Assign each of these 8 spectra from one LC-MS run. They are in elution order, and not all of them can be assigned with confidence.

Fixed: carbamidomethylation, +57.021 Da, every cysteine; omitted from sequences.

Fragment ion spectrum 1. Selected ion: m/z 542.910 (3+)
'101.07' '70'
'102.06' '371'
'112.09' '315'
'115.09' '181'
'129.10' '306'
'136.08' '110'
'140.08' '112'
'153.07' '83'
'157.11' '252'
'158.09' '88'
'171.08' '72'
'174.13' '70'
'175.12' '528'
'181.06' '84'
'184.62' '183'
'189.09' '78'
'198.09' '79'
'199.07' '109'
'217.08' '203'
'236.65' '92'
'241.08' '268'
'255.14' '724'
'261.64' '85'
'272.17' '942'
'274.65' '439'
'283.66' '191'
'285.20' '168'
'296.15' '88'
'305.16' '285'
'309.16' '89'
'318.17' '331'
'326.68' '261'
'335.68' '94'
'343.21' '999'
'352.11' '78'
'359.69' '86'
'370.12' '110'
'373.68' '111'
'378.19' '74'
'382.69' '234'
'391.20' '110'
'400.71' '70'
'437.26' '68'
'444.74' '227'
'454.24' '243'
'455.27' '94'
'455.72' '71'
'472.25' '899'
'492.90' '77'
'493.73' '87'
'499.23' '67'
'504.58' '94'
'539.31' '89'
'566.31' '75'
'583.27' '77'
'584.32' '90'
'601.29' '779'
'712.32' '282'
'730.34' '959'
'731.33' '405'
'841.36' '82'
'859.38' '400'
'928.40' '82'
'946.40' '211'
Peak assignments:
ion	m/z
y1	175.12
y2	272.17
y3	343.21
y4	472.25
y5	601.29
y6	730.34
y7	859.38
y8	946.40
b2	285.20
y1-H2O	157.11
y1-NH3	158.09
y2-NH3	255.14
y4-H2O	454.24
y6-H2O	712.32
y7-H2O	841.36
y8-H2O	928.40
b3-H3PO4 2+	184.62
b4-H3PO4	455.27
b6-H3PO4 2+	335.68
SE-CO internal	189.09
SE-H2O internal	199.07
SE internal	217.08
immonium Q	101.07
immonium E	102.06
immonium R-NH3	112.09
Best candidate: RKT[+79.9663]SQSEEEEAPR (more likely than not); alternatively RKTS[+79.9663]QSEEEEAPR (less likely)

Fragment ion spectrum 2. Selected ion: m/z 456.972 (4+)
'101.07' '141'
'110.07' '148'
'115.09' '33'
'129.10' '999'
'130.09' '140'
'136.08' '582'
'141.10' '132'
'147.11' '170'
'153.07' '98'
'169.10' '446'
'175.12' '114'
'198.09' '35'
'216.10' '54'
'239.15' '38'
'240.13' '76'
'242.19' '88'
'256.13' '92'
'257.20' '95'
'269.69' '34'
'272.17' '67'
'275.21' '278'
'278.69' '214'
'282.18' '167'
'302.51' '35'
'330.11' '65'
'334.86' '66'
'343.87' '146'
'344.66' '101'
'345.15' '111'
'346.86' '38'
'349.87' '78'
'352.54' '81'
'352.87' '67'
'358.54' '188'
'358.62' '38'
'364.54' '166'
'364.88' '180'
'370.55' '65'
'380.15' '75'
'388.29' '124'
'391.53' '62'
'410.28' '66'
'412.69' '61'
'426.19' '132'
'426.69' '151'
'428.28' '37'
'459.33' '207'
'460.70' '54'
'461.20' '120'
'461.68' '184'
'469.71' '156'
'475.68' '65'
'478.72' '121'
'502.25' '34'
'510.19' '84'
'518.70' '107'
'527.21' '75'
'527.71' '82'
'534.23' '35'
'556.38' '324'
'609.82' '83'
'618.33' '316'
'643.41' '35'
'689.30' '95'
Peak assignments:
ion	m/z
y1	147.11
y2	275.21
y3	388.29
y4	459.33
y5	556.38
y5 2+	278.69
y6	643.41
y10 3+	391.53
b9 2+	527.71
y1-H2O	129.10
y1-NH3	130.09
y2-H2O	257.20
b2-H2O	239.15
b2-NH3	240.13
b9-H3PO4 2+	478.72
b9-H2O 2+	518.70
a1	101.07
SPA internal	256.13
PAI internal	282.18
PAIK internal	410.28
immonium H	110.07
immonium Y	136.08
Best candidate: QKSDHGAYS[+79.9663]QSPAIKK (less likely); alternatively QKS[+79.9663]DHGAYSQSPAIKK (less likely); alternatively QKSDHGAY[+79.9663]SQSPAIKK (less likely); alternatively QKSDHGAYSQS[+79.9663]PAIKK (less likely)

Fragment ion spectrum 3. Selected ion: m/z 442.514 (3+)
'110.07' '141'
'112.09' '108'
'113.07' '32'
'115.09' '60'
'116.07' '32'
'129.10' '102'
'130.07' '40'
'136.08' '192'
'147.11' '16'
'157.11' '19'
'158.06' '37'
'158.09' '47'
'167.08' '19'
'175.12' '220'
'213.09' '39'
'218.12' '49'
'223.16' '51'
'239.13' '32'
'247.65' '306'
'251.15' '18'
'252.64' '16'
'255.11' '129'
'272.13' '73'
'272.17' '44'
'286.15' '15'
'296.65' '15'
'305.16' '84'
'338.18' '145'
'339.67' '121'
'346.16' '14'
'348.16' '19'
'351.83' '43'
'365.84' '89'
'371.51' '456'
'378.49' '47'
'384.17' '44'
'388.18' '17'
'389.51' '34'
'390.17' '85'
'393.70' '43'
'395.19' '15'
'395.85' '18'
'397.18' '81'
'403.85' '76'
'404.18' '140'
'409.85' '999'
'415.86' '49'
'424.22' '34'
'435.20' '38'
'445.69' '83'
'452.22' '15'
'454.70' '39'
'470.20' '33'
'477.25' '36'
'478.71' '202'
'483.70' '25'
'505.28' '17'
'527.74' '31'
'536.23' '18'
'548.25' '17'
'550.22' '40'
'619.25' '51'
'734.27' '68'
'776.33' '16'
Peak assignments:
ion	m/z
y1	175.12
y2	338.18
y3 2+	247.65
y4 2+	305.16
b2	272.13
b3	435.20
b4	550.22
y1-H2O	157.11
y1-NH3	158.09
y3-NH3	477.25
y3-NH3 2+	239.13
y4-NH3 2+	296.65
y5-H3PO4 2+	339.67
y6-H3PO4 2+	397.18
y7-H3PO4 2+	478.71
b2-NH3	255.11
b5-H3PO4	619.25
b6-H3PO4	734.27
b7-H3PO4 2+	445.69
prec-H3PO4 3+	409.85
immonium R-NH3	112.09
immonium Y	136.08
Best candidate: DRYDS[+79.9663]DRYR (almost certain)

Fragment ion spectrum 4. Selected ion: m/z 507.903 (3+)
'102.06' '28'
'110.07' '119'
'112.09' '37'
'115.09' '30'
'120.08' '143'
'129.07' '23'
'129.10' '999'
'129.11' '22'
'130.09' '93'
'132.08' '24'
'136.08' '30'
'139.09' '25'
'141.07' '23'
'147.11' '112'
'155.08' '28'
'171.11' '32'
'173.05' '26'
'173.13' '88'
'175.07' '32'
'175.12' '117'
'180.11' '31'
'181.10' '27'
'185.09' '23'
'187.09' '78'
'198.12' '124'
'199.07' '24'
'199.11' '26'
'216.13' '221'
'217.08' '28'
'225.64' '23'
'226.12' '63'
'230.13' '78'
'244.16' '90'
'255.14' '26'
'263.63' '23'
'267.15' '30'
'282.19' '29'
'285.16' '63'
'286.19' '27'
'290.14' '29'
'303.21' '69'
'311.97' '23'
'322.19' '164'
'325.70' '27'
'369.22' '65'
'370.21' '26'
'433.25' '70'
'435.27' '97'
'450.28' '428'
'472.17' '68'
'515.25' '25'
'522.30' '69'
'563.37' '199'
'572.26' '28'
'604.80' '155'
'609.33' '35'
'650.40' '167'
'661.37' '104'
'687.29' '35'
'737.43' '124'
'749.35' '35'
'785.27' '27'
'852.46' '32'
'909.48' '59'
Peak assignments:
ion	m/z
y1	147.11
y2	303.21
y3	450.28
y3 2+	225.64
y4	563.37
y4 2+	282.19
y5	650.40
y5 2+	325.70
y6	737.43
y6 2+	369.22
y7	852.46
y8	909.48
b2	216.13
b7	785.27
y1-H2O	129.10
y1-NH3	130.09
y2-NH3	286.19
y3-NH3	433.25
y11-H3PO4 2+	604.80
b2-H2O	198.12
b2-NH3	199.11
b3-H3PO4	285.16
b5-H3PO4	515.25
b6-H3PO4	572.26
b7-H3PO4	687.29
GD internal	173.05
SS internal	175.07
immonium E	102.06
immonium R-NH3	112.09
immonium F	120.08
immonium R	129.11
Best candidate: SKS[+79.9663]ETGDSSIFRK (highly likely); alternatively SKSET[+79.9663]GDSSIFRK (less likely)

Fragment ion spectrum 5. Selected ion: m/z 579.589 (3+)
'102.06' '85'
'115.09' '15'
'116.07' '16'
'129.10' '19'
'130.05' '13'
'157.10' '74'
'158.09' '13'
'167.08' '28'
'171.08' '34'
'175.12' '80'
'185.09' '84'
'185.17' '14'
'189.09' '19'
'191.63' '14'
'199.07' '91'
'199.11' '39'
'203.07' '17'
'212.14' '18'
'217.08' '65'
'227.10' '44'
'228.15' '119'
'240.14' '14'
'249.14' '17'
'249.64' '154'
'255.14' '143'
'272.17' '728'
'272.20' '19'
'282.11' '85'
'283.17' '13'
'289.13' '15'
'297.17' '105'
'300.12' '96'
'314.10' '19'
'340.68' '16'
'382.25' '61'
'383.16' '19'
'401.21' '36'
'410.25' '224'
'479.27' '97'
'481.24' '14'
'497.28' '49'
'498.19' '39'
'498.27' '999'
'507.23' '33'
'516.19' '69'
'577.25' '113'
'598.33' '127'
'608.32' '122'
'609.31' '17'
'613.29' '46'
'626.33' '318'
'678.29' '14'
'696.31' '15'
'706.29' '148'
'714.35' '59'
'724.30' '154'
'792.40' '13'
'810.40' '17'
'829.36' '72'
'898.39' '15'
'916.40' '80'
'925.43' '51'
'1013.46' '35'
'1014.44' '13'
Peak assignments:
ion	m/z
y1	175.12
y2	272.17
y3	401.21
y4	498.27
y4 2+	249.64
y5	613.29
y6	714.35
y7	829.36
y8	916.40
y9	1013.46
y9 2+	507.23
b2	228.15
b6	724.30
y1-NH3	158.09
y2-NH3	255.14
y4-NH3	481.24
y8-H2O	898.39
b3-H3PO4	297.17
b4-H3PO4	410.25
b5-H3PO4	497.28
b5-H2O	577.25
b5-H3PO4 2+	249.14
b5-H2O 2+	289.13
b6-H3PO4	626.33
b6-H2O	706.29
b8-H3PO4	810.40
a6	696.31
PS-CO internal	157.10
PS-H2O internal	167.08
PS internal	185.09
SE-CO internal	189.09
SE-H2O internal	199.07
EP-CO internal	199.11
SD internal	203.07
SE internal	217.08
EP internal	227.10
PSD-H2O internal	282.11
PSD internal	300.12
PSDTD internal	516.19
immonium E	102.06
Best candidate: RAS[+79.9663]ISEPSDTDPEPR (almost certain)

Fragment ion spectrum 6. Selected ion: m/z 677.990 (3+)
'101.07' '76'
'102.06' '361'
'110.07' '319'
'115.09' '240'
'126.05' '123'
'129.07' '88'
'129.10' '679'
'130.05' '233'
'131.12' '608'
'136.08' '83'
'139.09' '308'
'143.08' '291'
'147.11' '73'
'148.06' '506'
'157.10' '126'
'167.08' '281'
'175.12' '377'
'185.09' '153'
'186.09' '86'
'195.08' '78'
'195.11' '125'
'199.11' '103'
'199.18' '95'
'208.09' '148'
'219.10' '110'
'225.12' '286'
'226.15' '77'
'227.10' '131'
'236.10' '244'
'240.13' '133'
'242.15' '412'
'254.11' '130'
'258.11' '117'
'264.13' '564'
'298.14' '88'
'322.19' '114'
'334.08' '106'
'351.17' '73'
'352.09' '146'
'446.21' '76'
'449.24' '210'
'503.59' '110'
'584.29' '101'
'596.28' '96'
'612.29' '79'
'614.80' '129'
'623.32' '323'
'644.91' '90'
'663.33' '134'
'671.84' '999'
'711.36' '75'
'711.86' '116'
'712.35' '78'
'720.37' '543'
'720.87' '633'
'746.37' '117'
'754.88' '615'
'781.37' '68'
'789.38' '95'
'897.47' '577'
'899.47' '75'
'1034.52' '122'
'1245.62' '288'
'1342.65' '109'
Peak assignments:
ion	m/z
y1	175.12
y2	322.19
y7	897.47
y7 2+	449.24
y8	1034.52
y10	1245.62
y10 2+	623.32
y11 2+	671.84
y12 2+	720.37
b2	242.15
y10-NH3 2+	614.80
y11-NH3 2+	663.33
y12-NH3 2+	711.86
y13-H3PO4 2+	754.88
b2-NH3	225.12
PS-CO internal	157.10
PS-H2O internal	167.08
PS internal	185.09
PP internal	195.11
PSS[+79.9663]-H2O internal	334.08
PSS[+79.9663] internal	352.09
PPNH internal	446.21
immonium Q	101.07
immonium H	110.07
y12 2+ isotope	720.87
Best candidate: IQPSS[+79.9663]PPPNHPNNHLFR (almost certain)

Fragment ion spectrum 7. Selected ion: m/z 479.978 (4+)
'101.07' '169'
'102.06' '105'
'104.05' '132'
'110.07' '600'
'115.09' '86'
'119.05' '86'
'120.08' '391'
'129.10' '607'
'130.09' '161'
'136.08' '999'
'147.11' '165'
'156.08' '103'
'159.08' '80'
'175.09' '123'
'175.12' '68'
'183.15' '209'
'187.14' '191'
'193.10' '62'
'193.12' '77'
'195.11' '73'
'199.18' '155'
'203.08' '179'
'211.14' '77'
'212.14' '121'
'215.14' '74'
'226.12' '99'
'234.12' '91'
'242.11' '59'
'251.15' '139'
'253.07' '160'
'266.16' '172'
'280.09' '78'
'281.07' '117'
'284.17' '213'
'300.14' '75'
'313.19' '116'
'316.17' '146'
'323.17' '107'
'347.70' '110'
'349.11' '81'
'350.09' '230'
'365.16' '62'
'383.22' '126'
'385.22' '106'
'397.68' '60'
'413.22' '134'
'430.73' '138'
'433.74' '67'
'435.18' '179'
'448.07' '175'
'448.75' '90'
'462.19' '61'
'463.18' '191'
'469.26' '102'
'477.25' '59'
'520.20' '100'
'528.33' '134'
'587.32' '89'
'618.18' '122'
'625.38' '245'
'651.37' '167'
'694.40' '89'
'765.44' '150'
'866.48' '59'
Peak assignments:
ion	m/z
y1	147.11
y4	528.33
y5	625.38
y5 2+	313.19
b2	203.08
b3	316.17
b4	413.22
y1-H2O	129.10
y1-NH3	130.09
y6-H3PO4	694.40
y6-H3PO4 2+	347.70
y7-H3PO4	765.44
y7-H3PO4 2+	383.22
y8-H3PO4	866.48
y8-H3PO4 2+	433.74
y9-H3PO4 2+	469.26
a2	175.09
PPQ internal	323.17
immonium Q	101.07
immonium E	102.06
immonium M	104.05
Best candidate: MALPPQEDATAS[+79.9663]PPRQK (almost certain)

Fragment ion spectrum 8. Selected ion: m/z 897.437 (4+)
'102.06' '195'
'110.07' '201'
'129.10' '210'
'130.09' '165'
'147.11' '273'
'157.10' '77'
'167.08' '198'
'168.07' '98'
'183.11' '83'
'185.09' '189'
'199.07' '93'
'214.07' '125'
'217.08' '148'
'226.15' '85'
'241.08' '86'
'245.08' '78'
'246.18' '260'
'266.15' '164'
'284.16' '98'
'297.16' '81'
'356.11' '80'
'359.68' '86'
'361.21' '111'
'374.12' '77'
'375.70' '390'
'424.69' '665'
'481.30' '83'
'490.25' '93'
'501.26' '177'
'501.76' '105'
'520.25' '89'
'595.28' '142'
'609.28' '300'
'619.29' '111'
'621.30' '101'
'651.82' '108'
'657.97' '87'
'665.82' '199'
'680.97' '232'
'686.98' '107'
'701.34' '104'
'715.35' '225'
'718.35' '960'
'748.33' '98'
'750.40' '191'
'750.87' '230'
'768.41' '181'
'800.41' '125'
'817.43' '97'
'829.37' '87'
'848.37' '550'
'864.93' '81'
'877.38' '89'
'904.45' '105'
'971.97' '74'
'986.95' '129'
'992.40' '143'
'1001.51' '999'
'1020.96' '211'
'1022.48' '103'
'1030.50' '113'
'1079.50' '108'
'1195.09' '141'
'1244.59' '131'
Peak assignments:
ion	m/z
y1	147.11
y5	520.25
y6	621.30
y7	718.35
y7 2+	359.68
y8	817.43
y9	904.45
y10	1001.51
b7	848.37
b7 2+	424.69
b18 3+	657.97
b19 3+	686.98
b20 2+	1079.50
y1-H2O	129.10
y1-NH3	130.09
b4-H3PO4	481.30
b7-H3PO4	750.40
b7-H3PO4 2+	375.70
b15-H2O 2+	829.37
b19-H2O 2+	1020.96
b23-H3PO4 2+	1195.09
SP-CO internal	157.10
SP-H2O internal	167.08
SP internal	185.09
SE-H2O internal	199.07
SE internal	217.08
PK internal	226.15
VPS-H2O internal	266.15
VPS internal	284.16
PAQ internal	297.16
immonium E	102.06
Best candidate: RRVS[+79.9663]GPDPKPGSNCSPAQSVLSEVPSVPTNGMAK (highly likely)

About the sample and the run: In terms of species, the sample is from Homo sapiens. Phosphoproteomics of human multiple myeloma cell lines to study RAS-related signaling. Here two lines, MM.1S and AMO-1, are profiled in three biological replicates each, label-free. Experimental condition: health: multiple myeloma; strain: AMO-1; extract: phosphopeptide enrichment (Fe3+-IMAC). The protease used was trypsin. Instrument: Q Exactive Plus (fragmentation by HCD).